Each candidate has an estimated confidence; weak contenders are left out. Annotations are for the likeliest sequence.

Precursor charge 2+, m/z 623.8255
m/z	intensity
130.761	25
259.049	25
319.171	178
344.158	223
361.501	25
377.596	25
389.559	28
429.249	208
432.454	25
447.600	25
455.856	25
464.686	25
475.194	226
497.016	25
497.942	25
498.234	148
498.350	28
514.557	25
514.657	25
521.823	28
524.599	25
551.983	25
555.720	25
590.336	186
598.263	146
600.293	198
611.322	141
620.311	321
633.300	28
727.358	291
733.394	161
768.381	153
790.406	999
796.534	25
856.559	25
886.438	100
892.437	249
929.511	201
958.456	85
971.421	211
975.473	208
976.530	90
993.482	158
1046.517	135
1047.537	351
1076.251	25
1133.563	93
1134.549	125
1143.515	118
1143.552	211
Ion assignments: y5 (620.311); y6 +L (733.394); y7 +G (790.406); y10 +AGQ (1046.517); y11 +S (1133.563); b9 (886.438); y9-NH3 (958.456); int(SAGQ) (344.158)
Proposed sequence: LSAGQGLMQVDK (very strong, 99%)
Molecular formula: C52H91N15O18S
Monoisotopic mass: 1245.6387 Da
Share of listed intensity explained: 33%
Precursor neutral mass: 1245.636 Da
Order taken from the database: A3-Q5, M8-Q9, V10-K12

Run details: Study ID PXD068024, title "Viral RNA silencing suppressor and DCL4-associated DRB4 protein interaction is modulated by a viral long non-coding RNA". Origin (species): Nicotiana benthamiana. Digestion: trypsin.